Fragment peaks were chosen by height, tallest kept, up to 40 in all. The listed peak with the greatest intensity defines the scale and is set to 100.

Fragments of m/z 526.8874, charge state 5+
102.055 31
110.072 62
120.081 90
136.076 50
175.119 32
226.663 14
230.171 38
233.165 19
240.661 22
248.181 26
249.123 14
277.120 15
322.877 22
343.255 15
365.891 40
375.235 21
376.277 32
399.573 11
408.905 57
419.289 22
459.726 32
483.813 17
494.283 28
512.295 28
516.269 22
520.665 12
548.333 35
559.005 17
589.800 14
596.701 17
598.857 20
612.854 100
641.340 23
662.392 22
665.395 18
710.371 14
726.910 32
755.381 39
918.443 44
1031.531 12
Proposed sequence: (+229.16)-LHK(+229.16)EEEVEFLYNEHTVR
How sure: very high, 99%
Other possibilities: none
Chemical formula: C113[13C]8H186N28[15N]2O35; Monoisotopic mass: 2629.3906 Da; Mass error: +3.8 ppm; Matched intensity: 83%; Backbone bonds with an ion: 15 of 16; Protein match: Isoleucine--tRNA ligase, cytoplasmic (Iars1, F1LS86); Location: 670-686; Measured neutral mass: 2629.401 Da; Residues the ladder does not order: T15-V16
Fragment matches:
102.055 31 imm(E)
110.072 62 imm(H)
120.081 90 imm(F)
136.076 50 imm(Y)
175.119 32 y1
226.663 14 none
230.171 38 tag ion
233.165 19 none
240.661 22 b2(2+)
248.181 26 none
249.123 14 internal-EF-CO
277.120 15 internal-EF
322.877 22 b4(3+)
343.255 15 b1
365.891 40 b5(3+)
375.235 21 y3
376.277 32 none
399.573 11 none
408.905 57 b6(3+)
419.289 22 b3(2+)
459.726 32 y7(2+)
483.813 17 b4(2+)
494.283 28 y4-H2O
512.295 28 y4
516.269 22 y8(2+)
520.665 12 none
548.333 35 b5(2+)
559.005 17 none
589.800 14 y9(2+)
596.701 17 none
598.857 20 none
612.854 100 b6(2+)
641.340 23 y5
662.392 22 b7(2+)
665.395 18 none
710.371 14 none
726.910 32 b8(2+)
755.381 39 y6
918.443 44 y7
1031.531 12 y8

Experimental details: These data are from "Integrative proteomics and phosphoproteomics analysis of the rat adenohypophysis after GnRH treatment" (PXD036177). Taxon: Rattus norvegicus. Proteins were digested with trypsin. The fragmentation method was HCD, and the measurements were made on Q Exactive HF.